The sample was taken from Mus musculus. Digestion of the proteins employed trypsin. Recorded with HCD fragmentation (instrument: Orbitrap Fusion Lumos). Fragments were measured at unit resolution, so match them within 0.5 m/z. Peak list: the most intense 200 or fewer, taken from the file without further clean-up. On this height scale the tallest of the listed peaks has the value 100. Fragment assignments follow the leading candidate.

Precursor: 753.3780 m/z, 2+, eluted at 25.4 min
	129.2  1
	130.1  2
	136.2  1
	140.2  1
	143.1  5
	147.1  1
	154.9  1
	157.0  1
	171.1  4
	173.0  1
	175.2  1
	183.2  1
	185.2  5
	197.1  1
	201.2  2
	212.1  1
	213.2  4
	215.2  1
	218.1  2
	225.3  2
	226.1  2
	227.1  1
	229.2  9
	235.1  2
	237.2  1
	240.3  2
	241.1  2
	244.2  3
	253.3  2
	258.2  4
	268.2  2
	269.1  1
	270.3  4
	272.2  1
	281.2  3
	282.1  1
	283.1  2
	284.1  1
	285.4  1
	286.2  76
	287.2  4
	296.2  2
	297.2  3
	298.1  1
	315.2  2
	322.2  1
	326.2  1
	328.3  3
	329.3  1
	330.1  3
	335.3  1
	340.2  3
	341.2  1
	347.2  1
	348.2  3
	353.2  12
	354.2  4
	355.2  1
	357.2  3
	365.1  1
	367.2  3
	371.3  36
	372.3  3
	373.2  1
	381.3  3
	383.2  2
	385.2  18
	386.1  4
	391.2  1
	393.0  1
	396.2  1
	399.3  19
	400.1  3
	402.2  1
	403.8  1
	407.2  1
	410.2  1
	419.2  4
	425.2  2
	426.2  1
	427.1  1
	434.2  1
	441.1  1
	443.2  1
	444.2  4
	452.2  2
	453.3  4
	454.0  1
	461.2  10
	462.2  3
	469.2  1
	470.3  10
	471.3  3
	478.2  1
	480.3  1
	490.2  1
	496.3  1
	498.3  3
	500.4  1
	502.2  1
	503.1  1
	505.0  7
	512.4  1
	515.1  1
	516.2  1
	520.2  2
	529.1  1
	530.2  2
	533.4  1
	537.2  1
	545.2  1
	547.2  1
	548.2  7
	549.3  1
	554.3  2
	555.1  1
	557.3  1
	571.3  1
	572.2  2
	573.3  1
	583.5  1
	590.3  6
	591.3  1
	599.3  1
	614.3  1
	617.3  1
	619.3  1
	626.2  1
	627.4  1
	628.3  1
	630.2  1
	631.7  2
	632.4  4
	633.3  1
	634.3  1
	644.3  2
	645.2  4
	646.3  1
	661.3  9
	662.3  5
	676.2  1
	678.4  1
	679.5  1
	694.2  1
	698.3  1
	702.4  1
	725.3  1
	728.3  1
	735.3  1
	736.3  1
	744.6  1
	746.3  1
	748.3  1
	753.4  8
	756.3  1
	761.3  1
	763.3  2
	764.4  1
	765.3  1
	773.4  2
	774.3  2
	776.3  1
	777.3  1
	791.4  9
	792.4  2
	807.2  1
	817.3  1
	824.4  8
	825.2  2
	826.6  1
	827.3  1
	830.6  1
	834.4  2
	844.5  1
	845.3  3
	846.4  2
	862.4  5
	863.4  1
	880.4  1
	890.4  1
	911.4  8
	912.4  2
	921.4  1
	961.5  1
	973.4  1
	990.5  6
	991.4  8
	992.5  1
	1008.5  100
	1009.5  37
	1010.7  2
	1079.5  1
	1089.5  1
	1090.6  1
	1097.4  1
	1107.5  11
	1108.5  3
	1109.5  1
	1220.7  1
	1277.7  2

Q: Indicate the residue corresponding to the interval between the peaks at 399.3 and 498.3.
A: Measured gap 99.0 versus residue mass 99.1: a match to valine (V).

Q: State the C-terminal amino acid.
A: It is lysine (K).

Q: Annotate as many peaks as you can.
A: y2 +AK 218.1; y4 +NE 461.2; y5 +E 590.3; y6 +A 661.3; y7 +Y 824.4; y8 +S 911.4; y9 +P 1008.5; y10 +V 1107.5; b2 +LD 229.2; b3 +G 286.2; b4 +L 399.3; b5 +V 498.3; y3-17 330.1; y4-17 444.2; y6-17 644.3; y9-18 990.5; y9-17 991.4; b3-18 268.2; b4-18 381.3; a3 258.2; a4 371.3; a5 470.3; b4 isotope 400.1; y4 isotope 462.2; y5 isotope 591.3; y7 isotope 825.2; y8 isotope 912.4; y9-17 isotope 992.5; y9 isotope 1009.5; y10 isotope 1108.5

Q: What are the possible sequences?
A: {"LDGLVPSYAENEAK": "confident"}